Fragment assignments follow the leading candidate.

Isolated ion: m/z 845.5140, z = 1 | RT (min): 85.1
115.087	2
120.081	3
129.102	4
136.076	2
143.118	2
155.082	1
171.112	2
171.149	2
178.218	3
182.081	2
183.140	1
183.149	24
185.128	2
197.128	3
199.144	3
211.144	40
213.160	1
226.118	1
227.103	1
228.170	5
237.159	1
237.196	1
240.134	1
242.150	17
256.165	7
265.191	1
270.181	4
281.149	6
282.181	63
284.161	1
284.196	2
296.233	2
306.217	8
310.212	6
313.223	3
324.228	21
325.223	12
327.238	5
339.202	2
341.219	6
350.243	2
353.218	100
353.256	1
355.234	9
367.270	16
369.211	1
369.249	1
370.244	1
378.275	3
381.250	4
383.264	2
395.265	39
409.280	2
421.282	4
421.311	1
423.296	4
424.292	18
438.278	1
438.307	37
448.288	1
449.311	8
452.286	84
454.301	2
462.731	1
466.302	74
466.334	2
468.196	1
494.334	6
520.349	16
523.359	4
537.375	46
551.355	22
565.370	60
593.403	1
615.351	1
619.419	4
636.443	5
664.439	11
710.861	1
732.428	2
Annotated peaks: PLAA internal (353.218), PLAAV internal (452.286), b(5) (466.302), PLA internal (282.181), b(6) (565.370), a(6) (537.375), b(2) (211.144), b(4) (395.265), a(5) (438.307), a(2) (183.149), PLAAVV internal (551.355), b(3) (324.228), AAV internal (242.150), a(4) (367.270), b(7) (664.439), LAAV internal (355.234), LAA internal (256.165), y(2) (281.149), AAVV internal (341.219), a(7) (636.443), AVV internal (270.181), imm(Y) (136.076), y(7) (732.428), a(3) (296.233), y(1) (182.081), b(5)-H2O (448.288)
Potential peptides:
1) LPLAAVVY [98%]
Chemical formula: C42H68N8O10
Precursor error: +1.0 ppm
Share of listed intensity explained: 80%
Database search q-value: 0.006
Source protein: Lysophosphatidic acid receptor 5 (LPAR5, Q9H1C0)
Species: Homo sapiens
Measured neutral mass: 844.507 Da
Order not shown by the fragments: none

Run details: Sample source (organism): Homo sapiens. Experimental condition: extract: HLA-I bound peptides (immunoprecipitation). No protease was used to prepare these peptides. The instrument in this experiment was Orbitrap Fusion Lumos; ions were fragmented by HCD.